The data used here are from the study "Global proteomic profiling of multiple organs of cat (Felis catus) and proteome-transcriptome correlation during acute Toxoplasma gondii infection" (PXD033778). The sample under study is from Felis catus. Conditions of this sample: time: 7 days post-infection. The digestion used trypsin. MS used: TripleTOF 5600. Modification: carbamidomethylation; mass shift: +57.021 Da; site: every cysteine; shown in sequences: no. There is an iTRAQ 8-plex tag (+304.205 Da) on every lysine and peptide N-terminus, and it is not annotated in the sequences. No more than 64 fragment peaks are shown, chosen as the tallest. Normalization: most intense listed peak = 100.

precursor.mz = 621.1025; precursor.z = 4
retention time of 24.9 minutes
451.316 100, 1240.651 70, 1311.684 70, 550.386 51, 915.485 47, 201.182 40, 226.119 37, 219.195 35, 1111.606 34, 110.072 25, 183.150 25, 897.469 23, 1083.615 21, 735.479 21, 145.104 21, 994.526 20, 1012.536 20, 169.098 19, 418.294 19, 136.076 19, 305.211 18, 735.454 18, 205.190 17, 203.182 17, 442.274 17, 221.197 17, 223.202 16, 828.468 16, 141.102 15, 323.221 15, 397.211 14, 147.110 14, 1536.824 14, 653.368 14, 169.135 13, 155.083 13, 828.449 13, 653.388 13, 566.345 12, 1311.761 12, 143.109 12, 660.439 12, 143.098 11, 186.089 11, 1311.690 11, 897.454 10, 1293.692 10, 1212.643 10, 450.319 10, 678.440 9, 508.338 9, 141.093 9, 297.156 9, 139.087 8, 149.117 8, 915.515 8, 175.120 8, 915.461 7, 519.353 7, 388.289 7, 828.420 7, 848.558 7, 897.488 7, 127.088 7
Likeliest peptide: LTHGDSPVEAPAGPLGQVK
Certainty: 99%
Formula: C96[13C]14H181N29[15N]2O33
Theoretical neutral mass: 2480.3848 Da
Share of listed intensity explained: 60%
Cleavages seen: 14 of 18
Neutral mass: 2480.381 Da
Order not shown by the fragments: H3-D5, P11-G13
Peak labels:
110.072,imm H
127.088,int GP-CO
141.102,int AP-CO
155.083,int GP
169.098,int AP
186.089,int GQ
226.119,int PAG
297.156,int APAG
305.211,tag ion
397.211,int PVEA
418.294,b1+
451.316,y1+
519.353,b2+
550.386,y2+
660.439,y3-H2O+
678.440,y3+
735.479,y4+
828.449,b5+
848.558,y5+
897.469,b6-H2O+
915.485,b6+
994.526,b7-H2O+
1012.536,b7+
1083.615,a8+
1111.606,b8+
1240.651,b9+
1293.692,b10-H2O+
1311.684,b10+
1536.824,b13+